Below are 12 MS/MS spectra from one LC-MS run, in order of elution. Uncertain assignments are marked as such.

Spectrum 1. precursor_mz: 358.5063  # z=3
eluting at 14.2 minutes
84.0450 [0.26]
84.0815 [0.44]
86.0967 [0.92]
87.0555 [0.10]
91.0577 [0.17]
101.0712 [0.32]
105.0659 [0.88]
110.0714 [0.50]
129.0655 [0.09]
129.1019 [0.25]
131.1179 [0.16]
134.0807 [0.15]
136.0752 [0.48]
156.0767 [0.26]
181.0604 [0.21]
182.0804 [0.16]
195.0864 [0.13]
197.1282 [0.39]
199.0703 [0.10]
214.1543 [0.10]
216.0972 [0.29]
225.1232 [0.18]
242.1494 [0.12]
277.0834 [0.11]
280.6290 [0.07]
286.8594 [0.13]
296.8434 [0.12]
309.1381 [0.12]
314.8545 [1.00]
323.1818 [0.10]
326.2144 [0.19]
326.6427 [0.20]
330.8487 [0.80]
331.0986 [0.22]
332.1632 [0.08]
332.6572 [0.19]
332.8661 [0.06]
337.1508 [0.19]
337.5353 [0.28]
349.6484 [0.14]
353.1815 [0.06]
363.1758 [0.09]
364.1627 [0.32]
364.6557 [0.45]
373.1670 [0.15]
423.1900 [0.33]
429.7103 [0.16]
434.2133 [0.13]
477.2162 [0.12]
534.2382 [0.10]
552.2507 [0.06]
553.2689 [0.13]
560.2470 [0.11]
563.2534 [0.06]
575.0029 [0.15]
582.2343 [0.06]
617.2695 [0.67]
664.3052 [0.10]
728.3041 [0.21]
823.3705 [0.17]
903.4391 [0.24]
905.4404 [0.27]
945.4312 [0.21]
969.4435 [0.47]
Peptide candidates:
1. QISQCGTHTV | 98%
Protein: Zonadhesin (ZAN, Q9Y493) | Measured neutral mass: 1072.497 Da
Assignments:
309.1381,y6^2+
373.1670,y7^2+
242.1494,b2
560.2470,b5
617.2695,b6
728.3041,y7-NH3
364.1627,y7-H2O^2+
364.6557,y7-NH3^2+
225.1232,b2-NH3
101.0712,a1
214.1543,a2
84.0450,imm(Q-NH3)
86.0967,imm(L/I)
110.0714,imm(H)

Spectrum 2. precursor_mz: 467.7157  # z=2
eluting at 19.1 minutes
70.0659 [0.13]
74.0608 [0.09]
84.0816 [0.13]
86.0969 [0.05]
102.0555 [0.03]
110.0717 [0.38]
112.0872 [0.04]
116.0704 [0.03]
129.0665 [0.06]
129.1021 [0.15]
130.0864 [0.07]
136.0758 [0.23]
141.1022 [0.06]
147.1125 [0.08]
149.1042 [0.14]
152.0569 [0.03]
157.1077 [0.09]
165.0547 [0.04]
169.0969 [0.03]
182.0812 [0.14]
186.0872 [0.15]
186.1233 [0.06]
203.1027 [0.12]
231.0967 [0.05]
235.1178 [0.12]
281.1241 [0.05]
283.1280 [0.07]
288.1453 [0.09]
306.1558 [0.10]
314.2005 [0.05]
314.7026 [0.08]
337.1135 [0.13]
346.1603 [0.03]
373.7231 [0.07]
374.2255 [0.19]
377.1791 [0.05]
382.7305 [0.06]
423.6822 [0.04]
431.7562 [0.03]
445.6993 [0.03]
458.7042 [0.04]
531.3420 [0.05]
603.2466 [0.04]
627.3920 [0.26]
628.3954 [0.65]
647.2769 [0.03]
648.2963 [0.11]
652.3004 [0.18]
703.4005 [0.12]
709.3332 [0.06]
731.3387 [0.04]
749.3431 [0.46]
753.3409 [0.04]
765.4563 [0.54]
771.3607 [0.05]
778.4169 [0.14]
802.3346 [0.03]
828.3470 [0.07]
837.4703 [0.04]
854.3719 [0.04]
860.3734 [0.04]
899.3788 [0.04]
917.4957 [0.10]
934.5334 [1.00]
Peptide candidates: unassigned
Measured neutral mass: 933.417 Da

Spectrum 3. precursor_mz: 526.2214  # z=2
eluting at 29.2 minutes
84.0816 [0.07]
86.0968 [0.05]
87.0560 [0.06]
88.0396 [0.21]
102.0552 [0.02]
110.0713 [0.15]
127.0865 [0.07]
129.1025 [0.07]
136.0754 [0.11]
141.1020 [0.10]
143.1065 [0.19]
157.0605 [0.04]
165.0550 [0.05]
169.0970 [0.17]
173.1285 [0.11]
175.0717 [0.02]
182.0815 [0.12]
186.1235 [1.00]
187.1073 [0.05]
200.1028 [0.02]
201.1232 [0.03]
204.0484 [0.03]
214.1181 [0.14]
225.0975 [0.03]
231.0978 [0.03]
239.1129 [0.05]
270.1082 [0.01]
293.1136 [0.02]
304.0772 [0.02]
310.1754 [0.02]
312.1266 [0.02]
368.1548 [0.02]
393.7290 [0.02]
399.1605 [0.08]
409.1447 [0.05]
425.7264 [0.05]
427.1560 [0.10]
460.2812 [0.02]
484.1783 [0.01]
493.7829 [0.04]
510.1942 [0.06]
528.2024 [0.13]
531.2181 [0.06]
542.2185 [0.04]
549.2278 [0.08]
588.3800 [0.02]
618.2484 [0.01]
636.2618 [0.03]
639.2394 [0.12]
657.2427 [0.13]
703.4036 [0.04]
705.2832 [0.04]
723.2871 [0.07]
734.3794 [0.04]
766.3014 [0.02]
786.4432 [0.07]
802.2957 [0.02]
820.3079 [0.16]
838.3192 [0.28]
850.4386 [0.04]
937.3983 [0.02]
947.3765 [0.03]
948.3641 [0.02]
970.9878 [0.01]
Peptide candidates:
1. NVDSSHTEY | 99%
Protein: Interleukin-6 receptor subunit beta (IL6ST, P40189) | Measured neutral mass: 1050.428 Da
Assignments:
182.0815,y1
549.2278,y4
636.2618,y5
723.2871,y6
838.3192,y7
937.3983,y8
214.1181,b2
293.1136,y2-H2O
531.2181,y4-H2O
618.2484,y5-H2O
705.2832,y6-H2O
820.3079,y7-H2O
312.1266,b6-NH3^2+
87.0560,a1
186.1235,a2
157.0605,int SS-H2O
175.0717,int SS
225.0975,int SH
231.0978,int TE
239.1129,int HT
368.1548,int HTE
427.1560,int DSSH
88.0396,imm(D)
102.0552,imm(E)
110.0713,imm(H)
136.0754,imm(Y)

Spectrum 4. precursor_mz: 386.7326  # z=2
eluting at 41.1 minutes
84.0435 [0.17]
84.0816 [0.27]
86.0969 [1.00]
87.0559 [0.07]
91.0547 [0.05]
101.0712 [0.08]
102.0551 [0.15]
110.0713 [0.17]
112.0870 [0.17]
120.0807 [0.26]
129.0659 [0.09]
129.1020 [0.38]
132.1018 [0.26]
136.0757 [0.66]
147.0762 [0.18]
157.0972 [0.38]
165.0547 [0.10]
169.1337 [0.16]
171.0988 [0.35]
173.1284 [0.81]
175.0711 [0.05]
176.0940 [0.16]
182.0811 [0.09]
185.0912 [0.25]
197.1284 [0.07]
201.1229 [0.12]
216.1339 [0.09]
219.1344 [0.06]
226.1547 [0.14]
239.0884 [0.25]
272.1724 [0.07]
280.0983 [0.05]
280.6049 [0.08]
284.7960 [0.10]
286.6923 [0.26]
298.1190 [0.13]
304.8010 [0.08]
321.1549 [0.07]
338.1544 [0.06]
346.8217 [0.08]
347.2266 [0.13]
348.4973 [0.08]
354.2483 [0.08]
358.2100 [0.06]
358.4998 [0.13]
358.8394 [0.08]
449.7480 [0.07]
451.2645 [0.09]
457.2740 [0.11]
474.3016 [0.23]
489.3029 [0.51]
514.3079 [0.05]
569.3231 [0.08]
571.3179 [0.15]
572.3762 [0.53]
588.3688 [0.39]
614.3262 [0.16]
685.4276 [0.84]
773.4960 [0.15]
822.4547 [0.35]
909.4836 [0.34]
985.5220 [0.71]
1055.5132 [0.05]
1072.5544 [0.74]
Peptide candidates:
1. SPVSKAAL | 70%
2. SPVLTKAG | 5%
3. anything else | 25%
Different peptides fit this precursor.
Measured neutral mass: 771.451 Da
Assignments for the leading candidate:
132.1018,y1
489.3029,y5
588.3688,y6
685.4276,y7
185.0912,b2
157.0972,a2
358.2100,int SKAA
84.0816,imm(K-NH3)
86.0969,imm(L/I)

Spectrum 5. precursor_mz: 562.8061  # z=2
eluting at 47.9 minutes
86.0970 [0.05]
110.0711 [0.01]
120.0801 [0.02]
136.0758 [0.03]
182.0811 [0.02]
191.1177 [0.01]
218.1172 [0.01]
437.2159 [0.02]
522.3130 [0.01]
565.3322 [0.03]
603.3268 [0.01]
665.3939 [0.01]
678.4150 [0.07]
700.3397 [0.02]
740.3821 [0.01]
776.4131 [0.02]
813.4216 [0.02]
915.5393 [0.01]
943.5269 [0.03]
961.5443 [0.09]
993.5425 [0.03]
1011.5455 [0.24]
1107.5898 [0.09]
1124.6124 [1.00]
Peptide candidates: not identified
Measured neutral mass: 1123.598 Da

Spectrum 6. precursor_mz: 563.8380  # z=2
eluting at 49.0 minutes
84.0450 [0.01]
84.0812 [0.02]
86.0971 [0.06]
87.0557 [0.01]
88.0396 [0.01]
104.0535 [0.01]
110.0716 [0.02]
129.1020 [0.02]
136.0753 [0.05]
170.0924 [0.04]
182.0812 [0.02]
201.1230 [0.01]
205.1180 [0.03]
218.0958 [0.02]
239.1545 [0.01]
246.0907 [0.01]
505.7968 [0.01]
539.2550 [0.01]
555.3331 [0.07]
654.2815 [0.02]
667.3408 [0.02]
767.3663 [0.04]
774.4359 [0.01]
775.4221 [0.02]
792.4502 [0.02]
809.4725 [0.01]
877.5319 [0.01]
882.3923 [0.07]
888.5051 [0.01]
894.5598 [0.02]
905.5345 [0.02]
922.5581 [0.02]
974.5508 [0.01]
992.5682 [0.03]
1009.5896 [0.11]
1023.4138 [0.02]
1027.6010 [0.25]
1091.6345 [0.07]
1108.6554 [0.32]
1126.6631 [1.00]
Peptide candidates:
1. QPRRISAISV | 85%
2. anything else | 15%
Measured neutral mass: 1125.661 Da
Assignments:
205.1180,y2
809.4725,b7
922.5581,b8
1009.5896,b9
792.4502,b7-NH3
905.5345,b8-NH3
992.5682,b9-NH3
894.5598,a8
555.3331,p-NH3^2+
1126.6631,p
84.0450,imm(Q-NH3)
86.0971,imm(L/I)

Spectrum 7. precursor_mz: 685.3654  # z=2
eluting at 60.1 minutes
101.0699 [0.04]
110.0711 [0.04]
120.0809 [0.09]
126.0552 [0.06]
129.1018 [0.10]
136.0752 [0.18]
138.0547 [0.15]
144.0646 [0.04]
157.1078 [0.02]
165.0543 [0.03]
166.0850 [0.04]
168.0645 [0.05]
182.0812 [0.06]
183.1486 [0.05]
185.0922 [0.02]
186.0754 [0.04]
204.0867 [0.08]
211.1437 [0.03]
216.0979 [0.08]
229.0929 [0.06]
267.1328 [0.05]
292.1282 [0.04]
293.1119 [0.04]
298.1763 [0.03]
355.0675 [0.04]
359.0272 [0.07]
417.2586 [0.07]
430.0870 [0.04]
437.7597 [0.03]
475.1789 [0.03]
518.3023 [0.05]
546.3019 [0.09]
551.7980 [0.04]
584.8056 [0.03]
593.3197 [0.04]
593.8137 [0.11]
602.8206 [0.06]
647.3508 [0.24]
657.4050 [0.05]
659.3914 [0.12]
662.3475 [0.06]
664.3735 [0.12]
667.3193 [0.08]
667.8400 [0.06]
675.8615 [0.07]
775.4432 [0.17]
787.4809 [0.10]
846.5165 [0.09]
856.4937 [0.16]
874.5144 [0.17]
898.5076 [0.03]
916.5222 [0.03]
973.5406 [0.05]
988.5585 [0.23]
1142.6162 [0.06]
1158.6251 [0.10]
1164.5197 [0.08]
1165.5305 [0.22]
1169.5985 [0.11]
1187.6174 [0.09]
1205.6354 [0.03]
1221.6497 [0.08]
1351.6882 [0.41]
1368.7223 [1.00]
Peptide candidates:
1. RLFEIKEGSQY | 90%
Protein: Zinc finger protein 670 (ZNF670, Q9BS34) | Measured neutral mass: 1368.716 Da
Assignments:
182.0812,y1
417.2586,b3
546.3019,b4
659.3914,b5
787.4809,b6
916.5222,b7
973.5406,b8
292.1282,y2-H2O
293.1119,y2-NH3
898.5076,b7-H2O
101.0699,imm(Q)
120.0809,imm(F)
136.0752,imm(Y)

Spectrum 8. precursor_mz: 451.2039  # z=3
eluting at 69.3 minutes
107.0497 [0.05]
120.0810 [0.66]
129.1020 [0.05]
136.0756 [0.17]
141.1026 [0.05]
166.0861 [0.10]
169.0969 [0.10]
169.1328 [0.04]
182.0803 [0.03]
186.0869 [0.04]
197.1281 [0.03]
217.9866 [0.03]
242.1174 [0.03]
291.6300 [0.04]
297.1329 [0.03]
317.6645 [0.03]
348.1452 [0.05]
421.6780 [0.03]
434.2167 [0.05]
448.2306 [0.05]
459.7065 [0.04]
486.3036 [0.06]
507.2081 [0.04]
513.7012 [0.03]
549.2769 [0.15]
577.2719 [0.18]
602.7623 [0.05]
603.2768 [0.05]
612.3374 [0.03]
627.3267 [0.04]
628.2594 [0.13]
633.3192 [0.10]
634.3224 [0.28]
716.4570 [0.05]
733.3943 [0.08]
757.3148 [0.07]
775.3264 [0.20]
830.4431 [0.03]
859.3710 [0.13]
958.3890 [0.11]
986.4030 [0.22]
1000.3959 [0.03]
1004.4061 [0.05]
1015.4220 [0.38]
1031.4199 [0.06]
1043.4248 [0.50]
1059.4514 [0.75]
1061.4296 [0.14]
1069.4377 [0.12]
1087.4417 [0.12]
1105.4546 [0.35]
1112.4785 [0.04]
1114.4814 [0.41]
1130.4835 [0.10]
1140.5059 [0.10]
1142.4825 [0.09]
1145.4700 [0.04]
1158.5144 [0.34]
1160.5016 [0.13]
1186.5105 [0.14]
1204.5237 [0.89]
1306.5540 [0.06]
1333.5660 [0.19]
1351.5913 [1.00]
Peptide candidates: unknown
Measured neutral mass: 1350.590 Da

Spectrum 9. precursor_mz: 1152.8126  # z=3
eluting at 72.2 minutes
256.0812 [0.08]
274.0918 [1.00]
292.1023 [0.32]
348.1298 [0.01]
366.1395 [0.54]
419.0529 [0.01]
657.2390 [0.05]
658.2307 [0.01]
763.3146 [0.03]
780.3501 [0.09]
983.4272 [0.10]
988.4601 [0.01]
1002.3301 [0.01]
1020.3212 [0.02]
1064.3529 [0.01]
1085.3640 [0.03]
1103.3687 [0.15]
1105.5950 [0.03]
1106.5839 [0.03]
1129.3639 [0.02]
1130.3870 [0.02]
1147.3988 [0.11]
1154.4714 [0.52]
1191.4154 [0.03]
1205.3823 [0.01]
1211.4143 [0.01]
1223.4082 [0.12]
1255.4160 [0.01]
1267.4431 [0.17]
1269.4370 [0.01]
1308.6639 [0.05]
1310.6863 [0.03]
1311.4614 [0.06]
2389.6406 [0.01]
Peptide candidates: unassigned
Measured neutral mass: 3455.416 Da

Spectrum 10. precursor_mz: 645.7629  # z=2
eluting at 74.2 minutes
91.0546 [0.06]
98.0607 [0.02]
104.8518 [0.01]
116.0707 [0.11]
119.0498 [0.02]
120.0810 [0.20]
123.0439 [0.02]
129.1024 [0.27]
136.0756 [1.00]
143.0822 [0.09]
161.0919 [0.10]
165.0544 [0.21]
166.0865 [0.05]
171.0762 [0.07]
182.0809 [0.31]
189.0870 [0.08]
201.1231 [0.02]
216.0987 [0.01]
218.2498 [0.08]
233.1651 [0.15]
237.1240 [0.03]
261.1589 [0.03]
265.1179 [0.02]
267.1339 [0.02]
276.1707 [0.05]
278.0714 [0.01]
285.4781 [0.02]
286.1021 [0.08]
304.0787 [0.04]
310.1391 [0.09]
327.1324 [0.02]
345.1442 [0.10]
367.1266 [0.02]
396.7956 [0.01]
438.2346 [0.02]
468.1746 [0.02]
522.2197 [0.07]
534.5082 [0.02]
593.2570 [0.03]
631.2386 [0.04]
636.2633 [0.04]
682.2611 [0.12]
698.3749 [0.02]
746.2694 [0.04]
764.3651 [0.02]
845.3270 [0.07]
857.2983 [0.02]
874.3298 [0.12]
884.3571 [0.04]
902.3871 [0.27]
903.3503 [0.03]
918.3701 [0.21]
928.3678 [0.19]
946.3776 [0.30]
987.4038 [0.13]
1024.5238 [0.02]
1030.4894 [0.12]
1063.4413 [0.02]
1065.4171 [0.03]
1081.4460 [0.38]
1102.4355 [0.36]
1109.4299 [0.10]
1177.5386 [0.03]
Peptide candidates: no peptide assigned
Measured neutral mass: 1289.511 Da

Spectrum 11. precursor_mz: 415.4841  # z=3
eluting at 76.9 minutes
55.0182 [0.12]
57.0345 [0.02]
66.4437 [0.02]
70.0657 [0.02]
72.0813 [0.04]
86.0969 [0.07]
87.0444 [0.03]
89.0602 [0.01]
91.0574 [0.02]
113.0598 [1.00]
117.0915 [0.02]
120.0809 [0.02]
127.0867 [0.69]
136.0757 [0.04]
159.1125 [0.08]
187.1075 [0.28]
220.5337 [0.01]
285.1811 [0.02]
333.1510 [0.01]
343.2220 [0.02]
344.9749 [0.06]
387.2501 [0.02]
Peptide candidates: no reliable match
Measured neutral mass: 1243.430 Da

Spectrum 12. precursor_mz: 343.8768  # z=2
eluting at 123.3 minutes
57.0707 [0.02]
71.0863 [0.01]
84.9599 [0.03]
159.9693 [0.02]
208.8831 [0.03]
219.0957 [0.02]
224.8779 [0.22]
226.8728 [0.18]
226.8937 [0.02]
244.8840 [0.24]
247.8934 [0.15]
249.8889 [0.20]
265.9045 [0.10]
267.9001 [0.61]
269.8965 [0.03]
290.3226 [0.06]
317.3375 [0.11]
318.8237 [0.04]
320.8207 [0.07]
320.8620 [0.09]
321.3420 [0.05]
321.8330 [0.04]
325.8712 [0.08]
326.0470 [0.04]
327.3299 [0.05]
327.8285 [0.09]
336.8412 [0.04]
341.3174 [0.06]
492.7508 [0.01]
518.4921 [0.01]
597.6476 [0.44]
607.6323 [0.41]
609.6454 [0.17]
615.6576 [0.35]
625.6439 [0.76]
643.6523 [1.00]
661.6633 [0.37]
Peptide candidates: unidentified
Measured neutral mass: 685.739 Da

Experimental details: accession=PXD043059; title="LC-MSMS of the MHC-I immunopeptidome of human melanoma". Species sampled: Homo sapiens. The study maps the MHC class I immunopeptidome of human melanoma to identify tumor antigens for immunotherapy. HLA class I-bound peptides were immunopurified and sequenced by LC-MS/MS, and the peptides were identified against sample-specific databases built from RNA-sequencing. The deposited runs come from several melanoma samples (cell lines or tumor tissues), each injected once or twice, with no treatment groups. The experiment did not involve protease digestion of the sample. The data come from orbitrap.